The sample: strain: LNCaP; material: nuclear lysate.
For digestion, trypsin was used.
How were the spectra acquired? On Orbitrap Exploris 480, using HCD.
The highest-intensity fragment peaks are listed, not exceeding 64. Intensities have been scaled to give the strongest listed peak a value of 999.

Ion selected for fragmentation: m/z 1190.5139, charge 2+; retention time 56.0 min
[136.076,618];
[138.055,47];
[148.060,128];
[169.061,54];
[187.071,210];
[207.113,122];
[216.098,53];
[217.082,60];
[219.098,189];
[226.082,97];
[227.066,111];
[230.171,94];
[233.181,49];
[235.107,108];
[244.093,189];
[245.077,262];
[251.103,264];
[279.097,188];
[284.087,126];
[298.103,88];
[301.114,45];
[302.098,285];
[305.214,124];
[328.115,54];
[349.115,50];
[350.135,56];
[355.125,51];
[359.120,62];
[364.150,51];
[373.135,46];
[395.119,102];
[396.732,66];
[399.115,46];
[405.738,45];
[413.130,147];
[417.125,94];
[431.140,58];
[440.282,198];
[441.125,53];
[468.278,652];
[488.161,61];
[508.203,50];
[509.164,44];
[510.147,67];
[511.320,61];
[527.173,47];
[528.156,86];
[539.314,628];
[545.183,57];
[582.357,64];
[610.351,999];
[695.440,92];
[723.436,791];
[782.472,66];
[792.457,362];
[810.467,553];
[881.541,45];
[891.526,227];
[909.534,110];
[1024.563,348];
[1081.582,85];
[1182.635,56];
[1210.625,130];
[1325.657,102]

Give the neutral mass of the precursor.
Neutral mass = 2 × (m/z − 1.00728) = 2379.013 Da.

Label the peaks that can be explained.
[(136.076, "imm. Y"), (148.060, "y(1)"), (169.061, "GE-H2O internal"), (187.071, "GE internal"), (207.113, "YA-CO internal"), (216.098, "EN-CO internal"), (217.082, "ED-CO internal"), (219.098, "y(2)"), (226.082, "EN-H2O internal"), (227.066, "ED-H2O internal"), (235.107, "YA internal"), (244.093, "EN internal"), (245.077, "ED internal"), (251.103, "DY-CO internal"), (279.097, "DY internal"), (284.087, "DGE-H2O internal"), (301.114, "NEG internal"), (302.098, "DGE internal"), (305.214, "cleaved tag"), (350.135, "DYA internal"), (355.125, "ENE-H2O internal"), (359.120, "DEN internal"), (364.150, "y(3)-H2O"), (373.135, "ENE internal"), (417.125, "DGED internal"), (431.140, "GEDE internal"), (440.282, "a(1)"), (468.278, "b(1)"), (488.161, "EDEN internal"), (511.320, "a(2)"), (539.314, "b(2)"), (582.357, "a(3)"), (610.351, "b(3)"), (695.440, "a(4)"), (723.436, "b(4)"), (782.472, "a(5)"), (792.457, "b(5)-H2O"), (810.467, "b(5)"), (881.541, "a(6)"), (891.526, "b(6)-H2O"), (909.534, "b(6)"), (1024.563, "b(7)"), (1081.582, "b(8)"), (1182.635, "a(9)"), (1210.625, "b(9)"), (1325.657, "b(10)")]

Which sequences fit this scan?
[TMTpro]-YAALSVDGEDENEGEDYAE
ID confidence: 99%

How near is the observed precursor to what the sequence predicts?
A theoretical m/z of 1190.5172 puts the error at -2.8 ppm.

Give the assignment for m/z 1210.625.
The peak at m/z 1210.625 is the ion b(9), which here means the first 9 residues (YAALSVDGE), charge 1+.

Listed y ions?
y1 and y2.

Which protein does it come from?
Eukaryotic translation initiation factor 4B (EIF4B, P23588), residues 593 to 611.